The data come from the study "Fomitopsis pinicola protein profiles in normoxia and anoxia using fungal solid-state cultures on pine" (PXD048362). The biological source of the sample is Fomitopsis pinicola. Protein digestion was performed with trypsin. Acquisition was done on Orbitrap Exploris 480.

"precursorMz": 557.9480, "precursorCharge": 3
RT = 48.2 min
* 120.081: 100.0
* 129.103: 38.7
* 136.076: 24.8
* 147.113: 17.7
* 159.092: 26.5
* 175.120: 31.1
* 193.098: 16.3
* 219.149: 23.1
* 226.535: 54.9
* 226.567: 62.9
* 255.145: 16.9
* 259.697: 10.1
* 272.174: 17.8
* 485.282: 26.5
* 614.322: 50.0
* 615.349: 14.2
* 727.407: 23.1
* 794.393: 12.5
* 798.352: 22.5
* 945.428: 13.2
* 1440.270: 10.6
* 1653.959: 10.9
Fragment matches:
y1 175.120
y2 272.174
y4 485.282
y5 614.322
y6 727.407
b9 798.352
b10 945.428
y2-17 255.145
Imm-F 120.081
Candidate: GMSHITGGGFIENVPR, probability 90%
PTMs: none; Precursor error: +1.4 ppm; Backbone bonds with an ion: 6 of 15; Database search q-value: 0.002; Source protein: ATP-grasp domain-containing protein (FOMPIDRAFT_50734, S8EG10); Location: 675-690; Precursor neutral mass: 1670.822 Da; Order taken from the database: G1-G9, N13-V14